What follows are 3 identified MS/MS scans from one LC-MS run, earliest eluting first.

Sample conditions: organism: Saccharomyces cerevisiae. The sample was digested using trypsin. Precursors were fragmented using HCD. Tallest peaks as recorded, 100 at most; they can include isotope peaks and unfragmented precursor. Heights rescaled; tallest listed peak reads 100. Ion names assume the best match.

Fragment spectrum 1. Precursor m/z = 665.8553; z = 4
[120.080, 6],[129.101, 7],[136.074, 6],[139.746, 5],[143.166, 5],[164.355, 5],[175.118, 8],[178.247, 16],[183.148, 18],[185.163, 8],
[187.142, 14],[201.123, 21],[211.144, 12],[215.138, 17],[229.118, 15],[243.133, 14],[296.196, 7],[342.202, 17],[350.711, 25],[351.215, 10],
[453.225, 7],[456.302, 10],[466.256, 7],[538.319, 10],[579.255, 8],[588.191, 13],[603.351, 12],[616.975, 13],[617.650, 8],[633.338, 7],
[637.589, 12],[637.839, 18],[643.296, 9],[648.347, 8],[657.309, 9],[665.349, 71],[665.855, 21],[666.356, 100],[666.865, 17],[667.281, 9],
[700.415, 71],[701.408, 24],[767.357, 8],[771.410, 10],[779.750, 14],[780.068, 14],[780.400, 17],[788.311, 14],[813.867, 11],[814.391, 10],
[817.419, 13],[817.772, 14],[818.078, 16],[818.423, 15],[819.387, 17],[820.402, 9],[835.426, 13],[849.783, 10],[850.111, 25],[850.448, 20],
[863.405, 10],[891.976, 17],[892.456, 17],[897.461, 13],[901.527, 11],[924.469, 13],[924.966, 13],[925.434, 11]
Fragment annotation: 120.08 imm. F; 136.07 imm. Y; 175.12 y1; 183.15 a2; 211.14 b2; 342.20 y6-NH3++; 350.71 y6++; 351.22 y6++ M+1; 603.35 y5; 665.86 prec++++; 700.42 y6; 817.42 y21+++; 849.78 y22+++; 850.11 y22+++ M+1; 850.45 y22+++ M+2; 924.47 b16++; 924.97 b16++ M+1
Match: IPIGYWHVEDGKHLDSLPFAPLR (high, 90%)
PTMs: none
Matched intensity: 28%
Cleavages seen: 6 of 22

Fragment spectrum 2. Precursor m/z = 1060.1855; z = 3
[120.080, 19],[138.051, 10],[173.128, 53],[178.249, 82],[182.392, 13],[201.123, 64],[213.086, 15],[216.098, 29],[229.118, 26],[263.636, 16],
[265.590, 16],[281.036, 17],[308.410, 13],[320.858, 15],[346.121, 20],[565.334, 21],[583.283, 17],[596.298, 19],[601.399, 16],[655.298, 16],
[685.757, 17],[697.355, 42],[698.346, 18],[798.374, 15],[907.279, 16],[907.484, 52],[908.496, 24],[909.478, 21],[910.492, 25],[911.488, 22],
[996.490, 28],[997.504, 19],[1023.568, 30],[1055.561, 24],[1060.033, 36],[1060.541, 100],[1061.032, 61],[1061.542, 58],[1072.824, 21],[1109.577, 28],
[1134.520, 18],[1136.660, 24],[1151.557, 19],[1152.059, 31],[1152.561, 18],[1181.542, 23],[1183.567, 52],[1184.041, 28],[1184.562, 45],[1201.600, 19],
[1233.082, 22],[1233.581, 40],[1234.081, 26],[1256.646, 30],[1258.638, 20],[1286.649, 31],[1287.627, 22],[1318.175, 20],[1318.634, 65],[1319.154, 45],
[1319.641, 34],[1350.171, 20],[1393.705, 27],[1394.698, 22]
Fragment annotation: 120.08 imm. F; 173.13 a2; 201.12 b2; 565.33 y5; 583.28 b6-H2O; 697.36 y12++; 996.49 y9; 1109.58 y10; 1233.08 y21++; 1233.58 y21++ M+1; 1234.08 y21++ M+2; 1256.65 y11; 1393.71 y12; 1394.70 y12 M+1
Match: SISQQGLVTGDEM(ox)LFYHFLTDQSFGTLK (high, 90%)
PTMs: oxidation on M13
Matched intensity: 24%
Cleavages seen: 7 of 27

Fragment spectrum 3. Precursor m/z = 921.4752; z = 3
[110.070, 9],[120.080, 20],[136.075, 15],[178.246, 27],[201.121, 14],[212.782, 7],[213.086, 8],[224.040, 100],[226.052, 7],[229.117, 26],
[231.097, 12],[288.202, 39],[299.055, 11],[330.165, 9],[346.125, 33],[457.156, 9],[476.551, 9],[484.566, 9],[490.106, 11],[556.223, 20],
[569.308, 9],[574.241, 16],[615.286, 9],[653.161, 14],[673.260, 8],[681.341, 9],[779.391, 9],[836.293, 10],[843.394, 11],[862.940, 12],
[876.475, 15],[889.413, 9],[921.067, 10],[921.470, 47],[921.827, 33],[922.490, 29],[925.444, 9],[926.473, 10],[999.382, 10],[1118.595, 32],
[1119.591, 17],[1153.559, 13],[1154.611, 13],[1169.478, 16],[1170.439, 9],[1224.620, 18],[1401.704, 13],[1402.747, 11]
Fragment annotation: 110.07 imm. H; 120.08 imm. F; 136.08 imm. Y; 288.20 y2; 681.34 y11++; 862.94 b15++; 876.48 b8; 921.47 prec+++; 1118.60 b10; 1119.59 b10 M+1; 1224.62 y10; 1401.70 b12
Match: RPGAFALYLEPWHADIFDFIDIR (high, 90%)
PTMs: none
Matched intensity: 30%
Cleavages seen: 6 of 22